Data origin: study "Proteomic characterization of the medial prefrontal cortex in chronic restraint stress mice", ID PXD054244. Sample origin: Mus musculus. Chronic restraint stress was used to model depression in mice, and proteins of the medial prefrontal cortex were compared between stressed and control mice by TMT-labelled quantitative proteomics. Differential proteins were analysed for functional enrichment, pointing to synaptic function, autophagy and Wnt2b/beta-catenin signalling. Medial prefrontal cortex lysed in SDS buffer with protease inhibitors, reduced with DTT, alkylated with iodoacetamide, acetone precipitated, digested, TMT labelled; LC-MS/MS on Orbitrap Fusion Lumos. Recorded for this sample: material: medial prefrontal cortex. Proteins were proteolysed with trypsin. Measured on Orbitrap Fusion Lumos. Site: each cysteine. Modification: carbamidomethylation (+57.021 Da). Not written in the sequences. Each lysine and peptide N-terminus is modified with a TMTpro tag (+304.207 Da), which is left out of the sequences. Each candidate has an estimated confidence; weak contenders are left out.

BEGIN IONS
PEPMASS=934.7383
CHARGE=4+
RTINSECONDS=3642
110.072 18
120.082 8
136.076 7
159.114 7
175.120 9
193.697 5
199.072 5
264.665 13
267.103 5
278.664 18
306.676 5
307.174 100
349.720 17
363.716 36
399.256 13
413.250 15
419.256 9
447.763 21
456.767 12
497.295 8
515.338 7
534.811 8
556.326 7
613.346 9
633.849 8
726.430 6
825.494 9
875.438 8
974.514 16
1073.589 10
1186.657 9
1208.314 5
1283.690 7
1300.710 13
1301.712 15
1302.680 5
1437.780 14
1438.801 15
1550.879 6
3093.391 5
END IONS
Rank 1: NHGLVSVGESVEEAFYYIHNLVVACEIQVR (99%)
Mods: only the fixed ones
Elemental formula: C161[13C]7H260N42[15N]2O50S
Error: +5.1 ppm
Bonds covered: 15 of 29
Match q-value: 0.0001
Protein's organism: Mus musculus
Stretches of unproven order: V7-G8, E9-I18, A24-E26, I27-V29
Fragment matches: imm(H) at 110.072; imm(F) at 120.082; imm(Y) at 136.076; y1 at 175.120; b2++ at 278.664; b3++ at 307.174; b4++ at 363.716; b5++ at 413.250; b1 at 419.256; b6-H2O++ at 447.763; b6++ at 456.767; b7-H2O++ at 497.295; y4 at 515.338; b8++ at 534.811; b2 at 556.326; b3 at 613.346; b10-H2O++ at 633.849; b4 at 726.430; b5 at 825.494; y7 at 875.438; y8 at 974.514; y9 at 1073.589; y10 at 1186.657; y11-NH3 at 1283.690; y11 at 1300.710; y11 M+1 at 1301.712; y12 at 1437.780